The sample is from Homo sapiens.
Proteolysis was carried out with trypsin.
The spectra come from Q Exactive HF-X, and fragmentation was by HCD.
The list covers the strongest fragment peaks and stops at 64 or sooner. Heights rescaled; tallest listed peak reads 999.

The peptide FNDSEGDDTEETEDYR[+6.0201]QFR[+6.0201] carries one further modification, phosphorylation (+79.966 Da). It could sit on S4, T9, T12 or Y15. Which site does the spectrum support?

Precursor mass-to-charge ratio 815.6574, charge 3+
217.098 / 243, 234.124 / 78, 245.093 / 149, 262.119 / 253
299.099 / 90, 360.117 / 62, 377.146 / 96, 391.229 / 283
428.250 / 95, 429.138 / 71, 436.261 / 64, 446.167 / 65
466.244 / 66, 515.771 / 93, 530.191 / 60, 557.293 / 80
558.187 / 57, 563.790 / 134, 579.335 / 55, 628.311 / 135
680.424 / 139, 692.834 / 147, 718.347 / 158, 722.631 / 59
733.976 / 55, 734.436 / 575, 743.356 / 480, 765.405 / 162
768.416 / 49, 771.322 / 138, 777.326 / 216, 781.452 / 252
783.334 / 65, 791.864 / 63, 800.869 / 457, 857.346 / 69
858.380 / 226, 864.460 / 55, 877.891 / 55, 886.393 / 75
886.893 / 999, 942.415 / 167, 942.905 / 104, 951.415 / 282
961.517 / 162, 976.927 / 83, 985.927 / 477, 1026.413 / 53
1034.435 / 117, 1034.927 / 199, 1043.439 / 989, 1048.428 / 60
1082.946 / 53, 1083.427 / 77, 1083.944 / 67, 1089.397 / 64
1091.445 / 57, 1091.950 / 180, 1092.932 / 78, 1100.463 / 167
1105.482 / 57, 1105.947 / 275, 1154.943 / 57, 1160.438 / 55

It sits on S4: FNDS[+79.9663]EGDDTEETEDYR[+6.0201]QFR[+6.0201]. What is seen for y11++ at 743.356, y12++ at 800.869 and y14++ at 886.893 fits S4 and does not fit T9. Agreement with y11++ at 743.356, y12++ at 800.869 and y14++ at 886.893 is found for S4 but not for T12. What is seen for y11++ at 743.356, y12++ at 800.869 and y14++ at 886.893 fits S4 and does not fit Y15.

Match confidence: 99%
Peak identities: a2 (234.124), b2-NH3 (245.093), b2 (262.119), b3-NH3 (360.117), b3 (377.146), y5++ (391.229), b4-H3PO4 (446.167), y8++ (563.790), y9++ (628.311), y10++ (692.834), y11++ (743.356), y5 (781.452), y12-H2O++ (791.864), y12++ (800.869), y13++ (858.380), y14-H2O++ (877.891), y14++ (886.893), y15-H2O++ (942.415), y15-NH3++ (942.905), y15++ (951.415), y16-H3PO4++ (985.927), y17-H3PO4++ (1043.439), y17-H2O++ (1083.427), y18-H3PO4++ (1100.463)